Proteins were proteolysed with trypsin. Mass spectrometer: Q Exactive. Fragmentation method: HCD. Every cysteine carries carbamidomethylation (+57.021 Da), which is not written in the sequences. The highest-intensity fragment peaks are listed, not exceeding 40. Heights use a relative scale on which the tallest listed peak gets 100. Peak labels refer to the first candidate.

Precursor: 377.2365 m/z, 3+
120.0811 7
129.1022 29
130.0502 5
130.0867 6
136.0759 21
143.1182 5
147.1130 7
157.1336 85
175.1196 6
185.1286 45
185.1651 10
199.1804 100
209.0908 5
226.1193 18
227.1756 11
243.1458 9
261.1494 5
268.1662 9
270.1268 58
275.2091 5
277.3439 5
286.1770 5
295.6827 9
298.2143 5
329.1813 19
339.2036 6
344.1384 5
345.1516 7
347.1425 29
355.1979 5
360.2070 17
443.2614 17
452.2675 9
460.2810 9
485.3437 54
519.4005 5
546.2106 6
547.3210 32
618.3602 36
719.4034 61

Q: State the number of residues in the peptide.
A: Number of residues: 11.

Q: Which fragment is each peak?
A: 147.1130 y(1) +K; 275.2091 y(2) +K; 547.3210 y(5) +SAN; 618.3602 y(6) +A; 719.4034 y(7) +T; 360.2070 y(7)^2+; 452.2675 y(9)^2+ +AL; 227.1756 b(2) +LI; 298.2143 b(3) +A; 129.1022 y(1)-H2O; 130.0867 y(1)-NH3; 443.2614 y(4)-NH3; 199.1804 a(2); 268.1662 internal ALT-H2O; 286.1770 internal ALT

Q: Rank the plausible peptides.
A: LIALTASANKK [high]